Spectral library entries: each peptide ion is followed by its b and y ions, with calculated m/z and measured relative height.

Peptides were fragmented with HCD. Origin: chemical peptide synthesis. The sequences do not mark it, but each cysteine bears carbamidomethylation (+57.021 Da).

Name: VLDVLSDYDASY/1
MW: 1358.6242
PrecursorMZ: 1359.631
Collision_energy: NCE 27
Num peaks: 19
182.081 1 y1+
213.160 15 b2+
269.113 3 y2+
328.187 100 b3+
340.150 2 y3+
427.255 82 b4+
455.177 3 y4+
540.339 52 b5+
618.241 4 y5+
627.371 14 b6+
733.268 1 y6+
742.398 29 b7+
820.300 7 y7+
905.461 15 b8+
933.384 7 y8+
1020.488 18 b9+
1032.452 1 y9+
1091.526 11 b10+
1178.558 5 b11+

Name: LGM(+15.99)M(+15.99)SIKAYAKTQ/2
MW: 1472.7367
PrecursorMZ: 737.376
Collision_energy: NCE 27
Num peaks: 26
147.076 24 y1+
171.113 4 b2+
248.124 97 y2+
318.148 18 b3+
376.219 34 y3+
447.256 26 y4+
465.184 10 b4+
552.216 8 b5+
578.805 7 y10++
610.320 20 y5+
613.817 33 b11++
652.323 17 y11++
664.341 100 b12++
665.300 10 b6+
680.834 25 y12++
681.357 30 y6+
793.395 7 b7+
809.452 31 y7+
864.432 14 b8+
922.536 8 y8+
1009.568 12 y9+
1027.495 18 b9+
1098.532 28 b10+
1156.603 6 y10+
1226.627 26 b11+
1327.675 3 b12+

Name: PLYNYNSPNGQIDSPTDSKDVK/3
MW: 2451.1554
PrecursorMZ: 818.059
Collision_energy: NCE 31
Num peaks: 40
147.113 23 y1+
211.144 68 b2+
246.181 64 y2+
361.208 13 y3+
374.207 23 b3+
445.235 25 y8++
488.250 34 b4+
488.751 20 y9++
489.303 5 y4+
546.264 10 y10++
576.335 34 y5+
602.806 10 y11++
651.314 27 b5+
691.362 11 y6+
695.346 10 y13++
765.357 26 b6+
792.410 26 y7+
800.894 34 y15++
844.410 19 y16++
852.389 37 b7+
889.463 79 y8+
901.432 11 y17++
949.441 3 b8+
976.495 68 y9+
982.963 7 y18++
1039.985 14 y19++
1046.484 8 b19++
1063.484 7 b9+
1091.521 100 y10+
1103.998 4 b20++
1120.506 8 b10+
1121.517 26 y20++
1178.059 3 y21++
1204.606 42 y11+
1248.564 18 b11+
1332.664 3 y12+
1361.648 2 b12+
1389.686 9 y13+
1503.729 5 y14+
1600.781 7 y15+

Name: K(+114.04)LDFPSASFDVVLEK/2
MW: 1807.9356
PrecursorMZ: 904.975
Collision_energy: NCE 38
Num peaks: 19
147.113 64 y1+
276.155 54 y2+
356.229 54 b2+
389.239 88 y3+
471.256 85 b3+
488.308 89 y4+
587.376 50 y5+
618.325 45 b4+
702.403 25 y6+
849.472 20 y7+
873.446 11 b7+
936.504 24 y8+
960.479 13 b8+
1007.541 17 y9+
1094.573 17 y10+
1191.626 100 y11+
1222.574 16 b10+
1338.694 21 y12+
1453.721 14 y13+